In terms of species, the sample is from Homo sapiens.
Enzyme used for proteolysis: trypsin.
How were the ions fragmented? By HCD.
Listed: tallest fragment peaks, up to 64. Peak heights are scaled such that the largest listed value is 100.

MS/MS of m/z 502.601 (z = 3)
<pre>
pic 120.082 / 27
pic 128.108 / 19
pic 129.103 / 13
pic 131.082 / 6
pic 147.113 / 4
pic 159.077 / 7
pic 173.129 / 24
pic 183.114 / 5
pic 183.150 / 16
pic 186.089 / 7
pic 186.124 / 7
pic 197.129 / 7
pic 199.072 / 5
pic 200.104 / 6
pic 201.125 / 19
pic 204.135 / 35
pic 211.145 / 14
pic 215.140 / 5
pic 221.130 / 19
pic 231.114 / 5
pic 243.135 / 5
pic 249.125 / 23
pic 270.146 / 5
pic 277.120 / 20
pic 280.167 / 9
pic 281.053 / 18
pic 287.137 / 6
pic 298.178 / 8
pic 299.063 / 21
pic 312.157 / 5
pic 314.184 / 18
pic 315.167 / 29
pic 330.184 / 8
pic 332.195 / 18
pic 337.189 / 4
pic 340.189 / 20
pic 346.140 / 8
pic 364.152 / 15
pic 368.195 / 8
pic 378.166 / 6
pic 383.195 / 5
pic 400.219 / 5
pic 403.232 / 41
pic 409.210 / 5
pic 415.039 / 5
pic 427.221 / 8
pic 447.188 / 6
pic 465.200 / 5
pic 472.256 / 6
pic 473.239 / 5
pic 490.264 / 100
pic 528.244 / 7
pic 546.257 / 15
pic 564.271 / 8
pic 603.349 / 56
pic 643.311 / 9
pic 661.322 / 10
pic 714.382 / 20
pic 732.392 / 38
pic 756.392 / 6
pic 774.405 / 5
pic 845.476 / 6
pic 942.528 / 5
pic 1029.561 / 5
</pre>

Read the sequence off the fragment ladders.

With m/z 502.601 and charge 3+, the precursor has a neutral mass of 1504.781 Da.

y ladder, read from the C-terminal end, beginning with water plus a proton (19.018):
y1 147.113: +128.095 = K
y2 204.135: +57.022 = G
y3 332.195: +128.060 = Q
y4 403.232: +71.037 = A
y5 490.264: +87.032 = S
y6 603.349: +113.085 = L/I
y7 732.392: +129.043 = E
y8 845.476: +113.084 = L/I
y9 942.528: +97.052 = P
y10 1029.561: +87.033 = S
Interval from the last y ion to the full peptide (MH+): 476.23 = a gap, left open

b series, N-terminal end first, starting from the mass of a proton (1.007):
b2 201.125: +200.118 = a gap consistent with L/I + S, or T + V
b? 564.271: +363.146 = a gap, left open
b? 661.322: +97.051 = P
b? 774.405: +113.083 = L/I

Joining the ladders at b 201.125 and y 1029.561: 276.11 = a gap consistent with E + F

Sequence with mass gaps: {200.118}{276.11}SPLELSAQGK. I and L are not distinguished.

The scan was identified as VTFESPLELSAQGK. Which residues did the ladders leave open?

200.118 Da is VT, whose residues add up to 200.116.
276.11 Da is FE, whose residues add up to 276.111.
The whole peptide comes to 1504.777 Da, against 1504.781 measured.

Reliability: near certain, 99%
Labelled peaks:
490.264	y5
603.349	y6
403.232	y4
732.392	y7
204.135	y2
315.167	y3-17
120.082	immonium F
173.129	a2
249.125	internal-TF
277.120	internal-FE
340.189	internal-PLE
714.382	y7-18
201.125	b2
221.130	internal-TF-28
332.195	y3
314.184	y3-18
183.150	internal-PL-28
364.152	internal-FES
546.257	b5-18
211.145	internal-PL
129.103	y1-18
661.322	b6
643.311	b6-18
280.167	internal-SPL-18
427.221	internal-ESPL
330.184	b3-18
298.178	internal-SPL
564.271	b5
346.140	internal-FES-18
186.124	y2-18
186.089	internal-QG
159.077	internal-SA
200.104	internal-AQ
472.256	y5-18
287.137	internal-SAQ
131.082	internal-SA-28
378.166	internal-TFE
845.476	y8
756.392	b7-18
215.140	internal-LE-28
774.405	b7
465.200	internal-TFES
183.114	b2-18
473.239	y5-17
942.528	y9
1029.561	y10
231.114	internal-TF-18
243.135	internal-LE
400.219	internal-LSAQ
147.113	y1